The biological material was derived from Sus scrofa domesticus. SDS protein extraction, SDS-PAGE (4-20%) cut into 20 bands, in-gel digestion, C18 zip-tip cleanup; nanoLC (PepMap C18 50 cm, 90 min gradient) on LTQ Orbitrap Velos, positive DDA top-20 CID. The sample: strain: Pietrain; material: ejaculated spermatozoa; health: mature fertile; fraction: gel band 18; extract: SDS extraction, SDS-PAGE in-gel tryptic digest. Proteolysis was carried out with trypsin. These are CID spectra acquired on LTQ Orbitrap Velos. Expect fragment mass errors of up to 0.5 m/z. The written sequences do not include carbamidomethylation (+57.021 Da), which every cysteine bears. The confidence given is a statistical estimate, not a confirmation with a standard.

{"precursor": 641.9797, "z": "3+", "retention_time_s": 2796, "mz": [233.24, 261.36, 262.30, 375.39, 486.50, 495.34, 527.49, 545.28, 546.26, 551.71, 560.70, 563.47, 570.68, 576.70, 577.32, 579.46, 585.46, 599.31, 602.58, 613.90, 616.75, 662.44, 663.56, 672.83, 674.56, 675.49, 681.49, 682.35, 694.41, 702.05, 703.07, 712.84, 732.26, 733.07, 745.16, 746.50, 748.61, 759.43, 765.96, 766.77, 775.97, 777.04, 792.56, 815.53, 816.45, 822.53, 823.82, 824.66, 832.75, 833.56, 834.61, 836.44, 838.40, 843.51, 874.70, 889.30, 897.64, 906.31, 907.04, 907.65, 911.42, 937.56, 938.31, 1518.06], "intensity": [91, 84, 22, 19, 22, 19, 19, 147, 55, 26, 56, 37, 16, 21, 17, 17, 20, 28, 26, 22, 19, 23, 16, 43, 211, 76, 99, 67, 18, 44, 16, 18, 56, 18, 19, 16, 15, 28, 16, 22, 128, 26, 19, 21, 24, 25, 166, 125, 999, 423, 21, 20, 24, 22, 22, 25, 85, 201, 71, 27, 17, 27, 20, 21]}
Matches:
1. IFNSDGPQKDCVW(ox)TIK (medium)
Precursor neutral mass: 1922.917 Da
Peak labels: 233.24 (a2); 261.36 (b2); 545.28 (y4-H2O); 546.26 (y4-H2O iso1); 563.47 (y4); 662.44 (y5); 674.56 (y11++); 681.49 (b12++); 732.26 (y12++); 822.53 (y6); 832.75 (y14++); 906.31 (y15++); 937.56 (y7)